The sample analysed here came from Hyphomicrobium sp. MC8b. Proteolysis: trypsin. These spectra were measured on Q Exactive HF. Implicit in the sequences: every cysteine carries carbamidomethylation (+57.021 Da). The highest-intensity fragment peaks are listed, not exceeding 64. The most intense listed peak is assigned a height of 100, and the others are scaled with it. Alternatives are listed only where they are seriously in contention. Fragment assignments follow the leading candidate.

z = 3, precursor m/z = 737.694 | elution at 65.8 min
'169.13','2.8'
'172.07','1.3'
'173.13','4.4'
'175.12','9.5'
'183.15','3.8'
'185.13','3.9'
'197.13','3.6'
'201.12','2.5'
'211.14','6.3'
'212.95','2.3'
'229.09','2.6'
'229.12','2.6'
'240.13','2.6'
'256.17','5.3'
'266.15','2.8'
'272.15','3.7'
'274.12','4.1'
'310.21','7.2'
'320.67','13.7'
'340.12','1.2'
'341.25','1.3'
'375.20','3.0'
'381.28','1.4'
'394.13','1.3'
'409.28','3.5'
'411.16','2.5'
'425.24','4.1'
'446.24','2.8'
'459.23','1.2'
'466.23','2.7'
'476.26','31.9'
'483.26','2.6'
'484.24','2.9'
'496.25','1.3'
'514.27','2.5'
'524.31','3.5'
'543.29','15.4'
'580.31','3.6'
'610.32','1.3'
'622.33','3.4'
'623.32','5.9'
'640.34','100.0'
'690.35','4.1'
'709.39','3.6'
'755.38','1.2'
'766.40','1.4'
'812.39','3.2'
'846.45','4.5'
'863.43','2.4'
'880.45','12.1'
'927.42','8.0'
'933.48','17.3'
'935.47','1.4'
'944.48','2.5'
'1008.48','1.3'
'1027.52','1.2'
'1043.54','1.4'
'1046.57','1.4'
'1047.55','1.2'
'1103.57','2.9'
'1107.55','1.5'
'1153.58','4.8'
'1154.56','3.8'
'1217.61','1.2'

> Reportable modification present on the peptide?
No reportable modification.

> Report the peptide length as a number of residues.
Residues: 22.

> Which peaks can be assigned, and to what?
640.34 → y6
543.29 → y5
320.67 → y6^2
880.45 → b9
175.12 → y1
927.42 → y9
310.21 → b3
211.14 → int. PL
623.32 → y6-NH3
173.13 → int. SI-CO
425.24 → int. PLVD
183.15 → int. PL-CO
272.15 → y5^2
197.13 → b2
709.39 → b7
409.28 → b4
524.31 → b5
622.33 → y6-H2O
812.39 → y8
375.20 → y3
169.13 → a2
266.15 → int. PPA
446.24 → y4
466.23 → int. PPAAE
240.13 → int. PAA
229.12 → int. ID
201.12 → int. SI
863.43 → b9-NH3
381.28 → a4
766.40 → b8
610.32 → int. PLVDGQ
172.07 → int. GN
1027.52 → b10

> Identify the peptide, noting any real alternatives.
VPLVDGQGNFGSIDGDPPAAER
ID confidence: near certain, 99%
Alternatives: nothing close

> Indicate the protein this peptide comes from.
DNA gyrase subunit A (gyrA, A0A1I7N2R8, Hyphomicrobium facile), residues 110 to 131 (not unique: other genes encoding it, 1).

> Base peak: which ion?
Ion y6 is the peak at m/z 640.34: the last 6 residues (PPAAER), charge 1+.